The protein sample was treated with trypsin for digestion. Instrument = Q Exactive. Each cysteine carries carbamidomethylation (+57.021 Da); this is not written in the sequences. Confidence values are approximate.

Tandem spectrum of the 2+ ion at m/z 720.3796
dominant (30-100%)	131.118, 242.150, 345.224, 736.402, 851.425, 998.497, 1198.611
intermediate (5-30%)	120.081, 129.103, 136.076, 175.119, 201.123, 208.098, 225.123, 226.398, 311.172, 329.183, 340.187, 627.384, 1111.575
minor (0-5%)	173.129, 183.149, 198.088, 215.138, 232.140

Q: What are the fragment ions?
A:
175.119 y1
232.140 y2
345.224 y3
736.402 y6
851.425 y7
998.497 y8
1111.575 y9
1198.611 y10
242.150 b2
329.183 b3
225.123 b2-17
311.172 b3-18
173.129 int(SL-28)
201.123 int(SL)
120.081 immonium F
136.076 immonium Y

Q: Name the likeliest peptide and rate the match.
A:
1. LQSLFDYIDIGR (prob. 99%)

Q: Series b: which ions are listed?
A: b2 and b3.

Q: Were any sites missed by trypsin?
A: None were missed.